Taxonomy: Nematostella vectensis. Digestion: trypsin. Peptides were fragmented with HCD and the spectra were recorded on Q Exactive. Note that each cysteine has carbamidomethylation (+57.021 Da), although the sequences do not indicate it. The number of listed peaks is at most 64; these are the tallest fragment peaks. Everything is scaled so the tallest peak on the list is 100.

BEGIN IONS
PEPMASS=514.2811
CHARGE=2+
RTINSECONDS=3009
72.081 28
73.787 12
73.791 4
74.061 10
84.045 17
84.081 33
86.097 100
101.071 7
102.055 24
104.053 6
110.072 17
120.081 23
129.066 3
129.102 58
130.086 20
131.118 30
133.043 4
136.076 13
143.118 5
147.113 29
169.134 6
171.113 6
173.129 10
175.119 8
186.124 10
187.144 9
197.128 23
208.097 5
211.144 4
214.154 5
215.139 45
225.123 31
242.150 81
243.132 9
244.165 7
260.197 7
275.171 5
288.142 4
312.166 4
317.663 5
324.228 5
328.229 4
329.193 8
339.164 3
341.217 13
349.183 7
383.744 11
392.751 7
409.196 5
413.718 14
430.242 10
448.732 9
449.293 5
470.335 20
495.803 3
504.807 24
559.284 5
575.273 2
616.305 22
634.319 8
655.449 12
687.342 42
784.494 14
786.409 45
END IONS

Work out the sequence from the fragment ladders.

The precursor at m/z 514.2811, charge 2+, has a neutral mass of 1026.548 Da.

y ladder from the C-terminus, baseline water + proton = 19.018:
y1 175.119: +156.101 = R
y3 329.193: +154.074 = a gap (could be G + P, in either order)
y4 430.242: +101.049 = T
y5 559.284: +129.042 = E
y6 616.305: +57.021 = G
y7 687.342: +71.037 = A
y8 786.409: +99.067 = V
Last y -> MH+ (whole peptide): 241.15 = a gap (could be L/I + Q, in either order)

Beginning at a proton (1.007), read the b ions from the N-terminus:
b2 242.150: +241.143 = a gap (could be L/I + Q, in either order)
b3 341.217: +99.067 = V

Together the steps give [gap 241.143]VAGET[gap 154.074]R, with each open stretch written as its mass.

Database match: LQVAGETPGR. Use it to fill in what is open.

The gap of 241.143 is LQ, calculated 241.143.
The gap of 154.074 is PG, calculated 154.074.
The whole peptide comes to 1026.546 Da, against 1026.548 measured.

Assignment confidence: confident
Marked peaks: 86.097 is imm L/I; 242.150 is b2; 786.409 is y8; 687.342 is y7; 225.123 is b2-NH3; 72.081 is imm V; 102.055 is imm E; 616.305 is y6; 84.045 is imm E-H2O; 341.217 is b3; 430.242 is y4; 74.061 is imm T; 448.732 is y9-H2O++; 329.193 is y3; 175.119 is y1; 101.071 is imm Q; 171.113 is int. VA; 559.284 is y5; 143.118 is int. VA-CO; 214.154 is a2; 312.166 is y3-NH3; 129.066 is int. AG